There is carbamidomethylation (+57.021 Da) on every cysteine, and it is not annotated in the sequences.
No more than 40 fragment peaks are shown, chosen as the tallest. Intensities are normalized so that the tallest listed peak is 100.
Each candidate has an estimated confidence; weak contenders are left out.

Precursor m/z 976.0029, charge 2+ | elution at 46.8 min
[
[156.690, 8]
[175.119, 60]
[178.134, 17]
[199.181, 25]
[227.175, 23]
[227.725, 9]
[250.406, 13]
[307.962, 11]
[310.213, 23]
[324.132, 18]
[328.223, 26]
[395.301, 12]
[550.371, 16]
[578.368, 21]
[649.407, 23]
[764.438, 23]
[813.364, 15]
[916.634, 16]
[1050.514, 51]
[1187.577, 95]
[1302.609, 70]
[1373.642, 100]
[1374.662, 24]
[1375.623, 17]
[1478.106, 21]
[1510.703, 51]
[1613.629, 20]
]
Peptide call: ILTLHADHSQNASSTTVR, 0.90
Formula: C81H135N27O29 | Error: -0.3 ppm | Share of listed intensity explained: 77% | Cleavages seen: 8 of 17 | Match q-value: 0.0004 | Protein match: Citrate synthase (gltA, P56062) | Position in protein: 231-248 | Organism: Helicobacter pylori | Precursor neutral mass: 1949.991 Da | Order not shown by the fragments: S9-V17
Ions assigned: 1373.642 y(13), 1187.577 y(11), 1302.609 y(12), 175.119 y(1), 1050.514 y(10), 1510.703 y(14), 328.223 b(3), 199.181 a(2), 649.407 b(6), 227.175 b(2), 310.213 b(3)-H2O, 764.438 b(7), 578.368 b(5), 324.132 int(HAD), 550.371 a(5)

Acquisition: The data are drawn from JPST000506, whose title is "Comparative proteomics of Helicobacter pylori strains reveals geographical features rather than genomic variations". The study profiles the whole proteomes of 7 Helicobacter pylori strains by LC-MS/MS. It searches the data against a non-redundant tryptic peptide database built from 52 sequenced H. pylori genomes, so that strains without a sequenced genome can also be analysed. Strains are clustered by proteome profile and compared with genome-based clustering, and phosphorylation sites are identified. Sample details: organism: Helicobacter pylori. Digestion of the proteins employed trypsin.